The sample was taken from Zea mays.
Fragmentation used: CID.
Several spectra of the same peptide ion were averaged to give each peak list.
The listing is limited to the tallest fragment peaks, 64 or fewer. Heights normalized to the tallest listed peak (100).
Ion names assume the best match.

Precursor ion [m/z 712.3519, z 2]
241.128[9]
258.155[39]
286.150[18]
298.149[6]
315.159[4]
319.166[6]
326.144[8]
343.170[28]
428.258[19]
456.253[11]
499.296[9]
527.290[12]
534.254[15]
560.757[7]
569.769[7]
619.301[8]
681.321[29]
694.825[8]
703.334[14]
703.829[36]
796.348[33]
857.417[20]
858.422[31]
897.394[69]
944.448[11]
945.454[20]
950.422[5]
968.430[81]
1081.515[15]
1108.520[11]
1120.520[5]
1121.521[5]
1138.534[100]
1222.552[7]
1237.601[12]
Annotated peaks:
- 319.166: y3
- 534.254: y5
- 681.321: y6
- 796.348: y7
- 897.394: y8
- 968.430: y9
- 1081.515: y10
- 1138.534: y11
- 569.769: y11^2
- 1237.601: y12
- 619.301: y12^2
- 286.150: b2
- 343.170: b3
- 456.253: b4
- 527.290: b5
- 950.422: y9-H2O
- 1120.520: y11-H2O
- 560.757: y11-H2O^2
- 258.155: a2
- 428.258: a4
- 499.296: a5
- 703.334: parent-H2O^2
- 703.829: parent-NH3^2
- 1121.521: y11-H2O 13C
Best hit: WVGLATDFSQGSR, 99%
PTMs: none
Elemental formula: C63H94N18O20
Bonds covered: 9 of 12
Order not shown by the fragments: S9-Q10, G11-R13